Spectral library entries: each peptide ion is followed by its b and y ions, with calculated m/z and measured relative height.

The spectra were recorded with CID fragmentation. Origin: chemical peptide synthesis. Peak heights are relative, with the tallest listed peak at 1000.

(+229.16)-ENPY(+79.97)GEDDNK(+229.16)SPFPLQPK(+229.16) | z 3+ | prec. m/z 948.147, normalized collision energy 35
mz 301.197 intensity 90 = y3^2
mz 359.213 intensity 130 = b1
mz 376.276 intensity 240 = y1
mz 406.266 intensity 10 = y5^2
mz 473.328 intensity 1000 = y2
mz 528.326 intensity 30 = y7^2
mz 570.308 intensity 10 = b3
mz 571.842 intensity 120 = y8^2
mz 601.387 intensity 70 = y3
mz 714.471 intensity 160 = y4
mz 750.471 intensity 110 = y9^2
mz 807.493 intensity 810 = y10^2
mz 811.524 intensity 400 = y5
mz 813.338 intensity 100 = b4
mz 850.882 intensity 200 = b10^2
mz 865.006 intensity 400 = y11^2
mz 870.360 intensity 140 = b5
mz 894.398 intensity 600 = b11^2
mz 922.520 intensity 320 = y12^2
mz 958.592 intensity 60 = y6
mz 987.041 intensity 30 = y13^2
mz 999.402 intensity 120 = b6
mz 1015.552 intensity 60 = y14^2
mz 1016.459 intensity 420 = b13^2
mz 1055.645 intensity 280 = y7
mz 1064.985 intensity 50 = b14^2
mz 1114.429 intensity 220 = b7
mz 1121.527 intensity 140 = b15^2
mz 1137.066 intensity 290 = y15^2
mz 1142.677 intensity 170 = y8
mz 1185.593 intensity 970 = y16^2
mz 1229.456 intensity 330 = b8
mz 1234.083 intensity 60 = b17^2
mz 1242.614 intensity 140 = y17^2
mz 1343.499 intensity 140 = b9
mz 1613.978 intensity 30 = y10
mz 1700.757 intensity 10 = b10
mz 1729.005 intensity 10 = y11

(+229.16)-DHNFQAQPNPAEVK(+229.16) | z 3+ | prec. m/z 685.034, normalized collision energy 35
mz 298.653 intensity 60 = b3^2
mz 345.197 intensity 20 = b1
mz 372.187 intensity 70 = b4^2
mz 376.276 intensity 240 = y1
mz 386.742 intensity 290 = y5^2
mz 436.217 intensity 360 = b5^2
mz 443.763 intensity 20 = y6^2
mz 471.735 intensity 400 = b6^2
mz 475.344 intensity 290 = y2
mz 482.256 intensity 40 = b2
mz 492.290 intensity 670 = y7^2
mz 535.764 intensity 1000 = b7^2
mz 556.319 intensity 60 = y8^2
mz 584.291 intensity 60 = b8^2
mz 591.838 intensity 20 = y9^2
mz 596.299 intensity 50 = b3
mz 604.387 intensity 300 = y3
mz 641.312 intensity 790 = b9^2
mz 655.867 intensity 20 = y10^2
mz 675.424 intensity 70 = y4
mz 689.839 intensity 30 = b10^2
mz 725.357 intensity 200 = b11^2
mz 729.401 intensity 20 = y11^2
mz 743.367 intensity 130 = b4
mz 772.477 intensity 880 = y5
mz 789.879 intensity 380 = b12^2
mz 839.413 intensity 230 = b13^2
mz 854.952 intensity 10 = y13^2
mz 871.426 intensity 100 = b5
mz 886.520 intensity 80 = y6
mz 942.463 intensity 150 = b6
mz 983.572 intensity 820 = y7
mz 1070.522 intensity 810 = b7
mz 1111.631 intensity 20 = y8
mz 1182.668 intensity 20 = y9
mz 1281.617 intensity 70 = b9

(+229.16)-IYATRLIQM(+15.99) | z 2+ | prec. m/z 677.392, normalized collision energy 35
mz 343.254 intensity 250 = b1
mz 530.839 intensity 125 = b7^2
mz 577.355 intensity 125 = b3
mz 594.869 intensity 1000 = b8^2
mz 947.588 intensity 250 = b6
mz 1011.529 intensity 375 = y8
mz 1060.672 intensity 125 = b7

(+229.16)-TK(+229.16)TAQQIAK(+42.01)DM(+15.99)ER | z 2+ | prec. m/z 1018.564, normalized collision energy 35
mz 304.162 intensity 10 = y2
mz 331.218 intensity 30 = b1
mz 451.197 intensity 350 = y3
mz 558.843 intensity 50 = b6^2
mz 566.224 intensity 80 = y4
mz 615.385 intensity 50 = b7^2
mz 650.903 intensity 20 = b8^2
mz 674.830 intensity 40 = y11^2
mz 688.476 intensity 160 = b2
mz 735.956 intensity 70 = b9^2
mz 736.329 intensity 140 = y5
mz 789.523 intensity 200 = b3
mz 793.469 intensity 380 = b10^2
mz 807.367 intensity 120 = y6
mz 853.459 intensity 120 = y12^2
mz 860.561 intensity 150 = b4
mz 866.987 intensity 50 = b11^2
mz 920.451 intensity 80 = y7
mz 931.508 intensity 140 = b12^2
mz 988.619 intensity 1000 = b5
mz 1048.509 intensity 40 = y8
mz 1116.678 intensity 240 = b6
mz 1176.568 intensity 40 = y9
mz 1229.762 intensity 240 = b7
mz 1247.605 intensity 90 = y10
mz 1300.799 intensity 160 = b8
mz 1348.653 intensity 60 = y11
mz 1470.904 intensity 140 = b9
mz 1585.931 intensity 740 = b10
mz 1705.910 intensity 30 = y12
mz 1732.967 intensity 10 = b11
mz 1862.009 intensity 70 = b12

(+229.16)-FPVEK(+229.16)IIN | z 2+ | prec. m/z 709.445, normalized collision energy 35
mz 377.239 intensity 450 = b1
mz 474.291 intensity 20 = b2
mz 521.329 intensity 40 = y7^2
mz 530.334 intensity 200 = b5^2
mz 573.360 intensity 80 = b3
mz 586.876 intensity 240 = b6^2
mz 643.418 intensity 310 = b7^2
mz 702.402 intensity 70 = b4
mz 716.487 intensity 90 = y4
mz 845.529 intensity 60 = y5
mz 944.598 intensity 30 = y6
mz 1041.651 intensity 1000 = y7
mz 1172.744 intensity 10 = b6

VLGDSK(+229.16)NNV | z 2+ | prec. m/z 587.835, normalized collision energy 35
mz 213.160 intensity 120 = b2
mz 232.129 intensity 70 = y2
mz 270.181 intensity 50 = b3
mz 346.172 intensity 100 = y3
mz 385.208 intensity 160 = b4
mz 395.735 intensity 30 = y5^2
mz 415.253 intensity 70 = b6^2
mz 453.248 intensity 90 = y6^2
mz 472.240 intensity 280 = b5
mz 481.759 intensity 1000 = y7^2
mz 529.296 intensity 790 = b8^2
mz 538.301 intensity 670 = y8^2
mz 703.430 intensity 140 = y4
mz 790.462 intensity 290 = y5
mz 829.498 intensity 240 = b6
mz 905.489 intensity 60 = y6
mz 943.541 intensity 110 = b7
mz 962.510 intensity 520 = y7

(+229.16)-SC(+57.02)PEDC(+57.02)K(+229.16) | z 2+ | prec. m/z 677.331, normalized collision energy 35
mz 317.202 intensity 70 = b1
mz 376.276 intensity 90 = y1
mz 439.218 intensity 20 = y5^2
mz 477.233 intensity 210 = b2
mz 519.233 intensity 50 = y6^2
mz 536.306 intensity 1000 = y2
mz 574.286 intensity 40 = b3
mz 651.333 intensity 120 = y3
mz 703.328 intensity 100 = b4
mz 780.376 intensity 20 = y4
mz 818.355 intensity 1000 = b5
mz 877.429 intensity 430 = y5
mz 978.386 intensity 40 = b6
mz 1037.459 intensity 100 = y6

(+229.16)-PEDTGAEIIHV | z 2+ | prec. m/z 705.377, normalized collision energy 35
mz 255.145 intensity 210 = y2
mz 305.682 intensity 60 = y5^2
mz 341.200 intensity 40 = y6^2
mz 368.229 intensity 650 = y3
mz 369.711 intensity 20 = y7^2
mz 456.266 intensity 120 = b2
mz 477.748 intensity 30 = y9^2
mz 481.313 intensity 260 = y4
mz 542.269 intensity 10 = y10^2
mz 571.292 intensity 420 = b3
mz 610.356 intensity 150 = y5
mz 646.838 intensity 1000 = b10^2
mz 672.340 intensity 240 = b4
mz 681.393 intensity 240 = y6
mz 729.362 intensity 80 = b5
mz 738.414 intensity 30 = y7
mz 800.399 intensity 210 = b6
mz 839.462 intensity 140 = y8
mz 929.441 intensity 830 = b7
mz 954.489 intensity 40 = y9
mz 1042.525 intensity 840 = b8
mz 1155.609 intensity 850 = b9